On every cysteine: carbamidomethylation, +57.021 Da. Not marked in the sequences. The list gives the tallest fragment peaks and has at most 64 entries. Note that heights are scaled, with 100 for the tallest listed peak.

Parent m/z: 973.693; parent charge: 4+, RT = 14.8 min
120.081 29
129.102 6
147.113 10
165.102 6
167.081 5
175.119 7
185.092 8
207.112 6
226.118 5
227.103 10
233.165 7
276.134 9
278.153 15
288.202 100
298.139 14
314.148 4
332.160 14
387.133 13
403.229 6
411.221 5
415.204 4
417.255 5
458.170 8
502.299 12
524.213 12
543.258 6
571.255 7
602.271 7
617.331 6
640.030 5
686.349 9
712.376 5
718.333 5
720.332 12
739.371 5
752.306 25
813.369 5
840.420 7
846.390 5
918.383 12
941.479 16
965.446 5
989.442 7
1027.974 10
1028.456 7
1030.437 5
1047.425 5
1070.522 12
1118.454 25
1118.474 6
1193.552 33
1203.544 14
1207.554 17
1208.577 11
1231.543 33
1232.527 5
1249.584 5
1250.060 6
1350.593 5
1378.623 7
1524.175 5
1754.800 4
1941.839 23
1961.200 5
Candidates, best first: no peptide assigned
Precursor neutral mass: 3890.743 Da

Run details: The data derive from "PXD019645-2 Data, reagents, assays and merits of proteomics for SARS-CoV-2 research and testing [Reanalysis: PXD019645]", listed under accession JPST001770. Protein cleavage by trypsin. The experiment used Orbitrap Fusion Lumos as its mass spectrometer.